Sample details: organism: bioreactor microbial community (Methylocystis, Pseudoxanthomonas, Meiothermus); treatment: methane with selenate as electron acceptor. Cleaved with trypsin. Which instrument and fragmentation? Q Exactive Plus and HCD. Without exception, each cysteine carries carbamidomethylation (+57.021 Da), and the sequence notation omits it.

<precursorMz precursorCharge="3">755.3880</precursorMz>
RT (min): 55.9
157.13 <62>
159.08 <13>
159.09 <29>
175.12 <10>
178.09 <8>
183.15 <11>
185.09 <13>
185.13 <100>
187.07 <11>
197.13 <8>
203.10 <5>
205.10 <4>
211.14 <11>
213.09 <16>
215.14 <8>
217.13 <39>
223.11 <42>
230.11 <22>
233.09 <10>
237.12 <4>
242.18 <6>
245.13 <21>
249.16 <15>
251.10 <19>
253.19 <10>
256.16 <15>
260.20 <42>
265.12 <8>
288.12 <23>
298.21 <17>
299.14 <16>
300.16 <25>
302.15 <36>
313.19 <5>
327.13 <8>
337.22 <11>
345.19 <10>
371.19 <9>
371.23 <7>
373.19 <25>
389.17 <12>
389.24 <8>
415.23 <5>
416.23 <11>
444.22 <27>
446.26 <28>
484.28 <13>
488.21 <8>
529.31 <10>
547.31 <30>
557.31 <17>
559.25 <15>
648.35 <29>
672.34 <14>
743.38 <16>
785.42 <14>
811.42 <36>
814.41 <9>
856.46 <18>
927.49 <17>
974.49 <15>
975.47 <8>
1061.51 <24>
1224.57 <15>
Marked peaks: nothing assigned
Best candidate: unidentified
Neutral mass: 2263.142 Da